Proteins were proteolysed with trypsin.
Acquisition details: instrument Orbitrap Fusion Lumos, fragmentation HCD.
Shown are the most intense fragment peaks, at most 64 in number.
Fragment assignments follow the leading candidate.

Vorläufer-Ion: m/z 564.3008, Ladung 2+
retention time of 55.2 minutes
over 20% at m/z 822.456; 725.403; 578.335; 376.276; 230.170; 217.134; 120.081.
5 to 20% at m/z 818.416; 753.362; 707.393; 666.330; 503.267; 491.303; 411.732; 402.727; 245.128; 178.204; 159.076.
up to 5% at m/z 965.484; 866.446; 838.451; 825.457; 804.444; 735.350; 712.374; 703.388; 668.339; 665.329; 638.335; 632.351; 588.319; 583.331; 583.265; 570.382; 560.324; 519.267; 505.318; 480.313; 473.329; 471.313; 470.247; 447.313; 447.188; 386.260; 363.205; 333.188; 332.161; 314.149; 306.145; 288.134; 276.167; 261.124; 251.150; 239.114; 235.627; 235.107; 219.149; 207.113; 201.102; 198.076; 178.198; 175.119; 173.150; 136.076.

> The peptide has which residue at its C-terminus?
Lysine, symbol K.

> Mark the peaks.
y1 +K[+229.1629] 376.276 | y2 +D 491.303 | y3 +S 578.335 | y4 +F 725.403 | y4^2+ 363.205 | y5 +P 822.456 | y5^2+ 411.732 | b2 +SA 159.076 | b3 +F 306.145 | y3-H2O 560.324 | y4-H2O 707.393 | y5-H2O 804.444 | y5-H2O^2+ 402.727 | b3-H2O 288.134 | FS-CO internal 207.113 | FP-CO internal 217.134 | FS internal 235.107 | FP internal 245.128 | PFS-H2O internal 314.149 | PFS internal 332.161 | PFSD internal 447.188 | Imm-F 120.081 | intact tag 230.170

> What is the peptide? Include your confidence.
SAFPFSDK[+229.1629] (99%)

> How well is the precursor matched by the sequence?
m/z (calc) = 564.3004; error = +0.8 ppm.